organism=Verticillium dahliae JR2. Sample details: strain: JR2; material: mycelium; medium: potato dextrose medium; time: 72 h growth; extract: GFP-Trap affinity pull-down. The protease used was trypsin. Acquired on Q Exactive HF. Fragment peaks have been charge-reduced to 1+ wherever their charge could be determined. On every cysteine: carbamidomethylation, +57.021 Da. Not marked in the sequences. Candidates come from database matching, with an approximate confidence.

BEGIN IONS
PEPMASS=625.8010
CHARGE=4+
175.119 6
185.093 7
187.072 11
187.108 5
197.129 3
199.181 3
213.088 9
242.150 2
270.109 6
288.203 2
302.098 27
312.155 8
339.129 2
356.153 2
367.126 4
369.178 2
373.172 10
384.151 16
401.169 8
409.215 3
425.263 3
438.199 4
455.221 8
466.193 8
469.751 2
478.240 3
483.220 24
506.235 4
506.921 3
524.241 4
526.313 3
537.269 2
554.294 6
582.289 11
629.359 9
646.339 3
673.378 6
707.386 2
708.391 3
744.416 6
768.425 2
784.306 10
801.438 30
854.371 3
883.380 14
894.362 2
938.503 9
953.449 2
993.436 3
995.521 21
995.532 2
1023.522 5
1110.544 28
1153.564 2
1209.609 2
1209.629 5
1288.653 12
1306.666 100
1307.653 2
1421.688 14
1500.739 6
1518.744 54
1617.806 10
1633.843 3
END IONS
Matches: {"GEDVPGDNVVPDPVDGHGAFTHLR": 0.99}
Precursor mass error: -1.2 ppm | Explained intensity: 83% | Bonds covered: 19 of 23 | Protein: GST C-terminal domain-containing protein (BJF96_g2439, A0A2J8DIH4) | Species: Verticillium dahliae | Measured neutral mass: 2499.175 Da
Marked peaks: y1 175.119, internal PD-CO 185.093, b2 187.072, internal VP 197.129, internal PD 213.088, internal PGD 270.109, y2 288.203, b3 302.098, internal DVP 312.155, internal DVPG 369.178, a4 373.172, internal PGDN 384.151, b4 401.169, y3 425.263, y8(2+) 469.751, internal PGDNV 483.220, internal PVDGH 506.235, y14(3+) 506.921, y4 526.313, internal PGDNVV 582.289, y5 673.378, y6 744.416, b8 784.306, y7 801.438, b9 883.380, y8 938.503, y9 995.521, y10 1110.544, y11 1209.609, y12-H2O 1288.653, y12 1306.666, y13 1421.688, y14-H2O 1500.739, y14 1518.744, y15 1617.806